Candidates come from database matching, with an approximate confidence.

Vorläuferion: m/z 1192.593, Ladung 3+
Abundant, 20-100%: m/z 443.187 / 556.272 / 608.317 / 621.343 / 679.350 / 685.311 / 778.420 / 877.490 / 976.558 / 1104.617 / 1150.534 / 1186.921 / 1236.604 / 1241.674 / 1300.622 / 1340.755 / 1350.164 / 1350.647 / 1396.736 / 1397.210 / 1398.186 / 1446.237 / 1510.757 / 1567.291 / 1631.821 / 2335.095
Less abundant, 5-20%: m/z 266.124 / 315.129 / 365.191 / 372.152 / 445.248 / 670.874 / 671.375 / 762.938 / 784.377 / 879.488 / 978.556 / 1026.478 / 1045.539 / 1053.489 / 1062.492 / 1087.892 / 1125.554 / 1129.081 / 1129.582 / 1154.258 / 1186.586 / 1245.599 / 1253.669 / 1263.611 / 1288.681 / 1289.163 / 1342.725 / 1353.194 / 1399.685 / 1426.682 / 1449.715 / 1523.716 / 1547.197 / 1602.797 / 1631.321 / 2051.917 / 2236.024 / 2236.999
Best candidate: DAQGALEVSEATFGREFNEALVHQVVVAYAAGAR
Chance of being right: 0.90
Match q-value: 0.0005
Observed mass: 3574.757 Da
Residues the ladder does not order: A2-Q3, A11-F13, G14-E19, A20-L21, A30-R34
Interpreted peaks: 266.124 (internal HQ) | 315.129 (b3) | 365.191 (internal VHQ) | 372.152 (b4) | 443.187 (b5) | 445.248 (y5) | 556.272 (b6) | 608.317 (y6) | 621.343 (y12 2+) | 670.874 (y13 2+) | 671.375 (y13 2+ isotope) | 679.350 (y7) | 685.311 (b7) | 762.938 (y15 2+) | 778.420 (y8) | 784.377 (b8) | 877.490 (y9) | 976.558 (y10) | 1026.478 (b19 2+) | 1053.489 (b11-H2O) | 1087.892 (y31 3+) | 1104.617 (y11) | 1129.081 (y21 2+) | 1129.582 (y21 2+ isotope) | 1154.258 (y33 3+) | 1186.586 (p-H2O 3+) | 1186.921 (p-NH3 3+) | 1236.604 (b23 2+) | 1241.674 (y12) | 1288.681 (y24 2+) | 1300.622 (b24 2+) | 1340.755 (y13) | 1350.164 (b25 2+) | 1353.194 (y25 2+) | 1396.736 (y26 2+) | 1399.685 (b26 2+) | 1446.237 (y27 2+) | 1510.757 (y28 2+) | 1567.291 (y29 2+) | 1602.797 (y30 2+) | 1631.321 (y31 2+) | 1631.821 (y31 2+ isotope) | 2051.917 (b19) | 2236.024 (b21) | 2335.095 (b22)

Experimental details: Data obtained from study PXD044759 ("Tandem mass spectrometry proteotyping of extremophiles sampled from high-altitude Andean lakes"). Experimental condition: organism: unclassified Chromatiaceae bacterium; strain: isolate SS13; material: cells. enzyme=trypsin. Instrument = Q Exactive HF.